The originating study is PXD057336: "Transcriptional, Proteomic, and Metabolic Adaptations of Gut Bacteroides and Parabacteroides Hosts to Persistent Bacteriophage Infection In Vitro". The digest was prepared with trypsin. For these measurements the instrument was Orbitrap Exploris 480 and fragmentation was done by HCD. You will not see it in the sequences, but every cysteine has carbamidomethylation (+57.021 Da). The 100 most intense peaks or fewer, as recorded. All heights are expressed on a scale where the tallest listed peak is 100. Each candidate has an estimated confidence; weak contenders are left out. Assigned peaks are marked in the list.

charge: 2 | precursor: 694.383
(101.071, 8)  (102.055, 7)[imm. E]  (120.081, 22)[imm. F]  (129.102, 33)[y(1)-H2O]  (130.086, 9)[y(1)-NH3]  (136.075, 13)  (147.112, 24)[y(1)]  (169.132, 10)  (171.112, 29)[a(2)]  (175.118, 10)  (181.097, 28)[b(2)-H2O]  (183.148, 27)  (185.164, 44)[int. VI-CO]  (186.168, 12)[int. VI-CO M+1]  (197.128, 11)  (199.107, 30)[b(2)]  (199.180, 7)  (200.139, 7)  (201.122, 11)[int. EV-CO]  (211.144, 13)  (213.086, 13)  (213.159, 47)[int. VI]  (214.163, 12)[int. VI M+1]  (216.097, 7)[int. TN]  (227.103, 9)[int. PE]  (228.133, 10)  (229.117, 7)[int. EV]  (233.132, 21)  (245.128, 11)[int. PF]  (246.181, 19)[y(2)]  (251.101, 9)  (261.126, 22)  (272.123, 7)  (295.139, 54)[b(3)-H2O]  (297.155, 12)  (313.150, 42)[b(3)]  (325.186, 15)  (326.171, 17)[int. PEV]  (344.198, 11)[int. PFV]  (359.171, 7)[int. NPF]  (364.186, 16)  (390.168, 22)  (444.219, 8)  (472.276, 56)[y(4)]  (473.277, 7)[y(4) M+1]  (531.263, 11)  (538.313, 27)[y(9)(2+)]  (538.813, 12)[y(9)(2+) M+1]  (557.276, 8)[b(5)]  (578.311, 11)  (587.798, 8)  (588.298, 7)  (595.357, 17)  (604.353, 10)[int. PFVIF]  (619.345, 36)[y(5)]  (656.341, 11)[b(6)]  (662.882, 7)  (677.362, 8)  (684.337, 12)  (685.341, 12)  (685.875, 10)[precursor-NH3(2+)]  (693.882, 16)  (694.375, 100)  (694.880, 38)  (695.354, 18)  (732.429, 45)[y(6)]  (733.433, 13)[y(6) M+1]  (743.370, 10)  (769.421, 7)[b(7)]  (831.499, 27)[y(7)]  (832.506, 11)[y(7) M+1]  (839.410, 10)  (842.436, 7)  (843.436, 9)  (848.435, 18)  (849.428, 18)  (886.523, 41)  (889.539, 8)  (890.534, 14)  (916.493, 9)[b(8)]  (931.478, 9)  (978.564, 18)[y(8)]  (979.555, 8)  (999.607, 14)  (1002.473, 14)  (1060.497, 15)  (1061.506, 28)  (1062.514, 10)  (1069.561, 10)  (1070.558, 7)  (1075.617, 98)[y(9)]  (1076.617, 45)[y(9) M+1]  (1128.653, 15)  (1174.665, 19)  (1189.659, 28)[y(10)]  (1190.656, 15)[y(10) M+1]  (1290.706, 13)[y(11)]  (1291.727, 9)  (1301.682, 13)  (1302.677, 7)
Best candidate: PTNPFVIFPEVK
Match probability: 0.99
PTMs: none
Formula: C68H102N14O17
Calculated mass: 1386.7547 Da
Matched intensity: 54%
Cleavages seen: 10 of 11
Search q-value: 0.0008
Observed mass: 1386.751 Da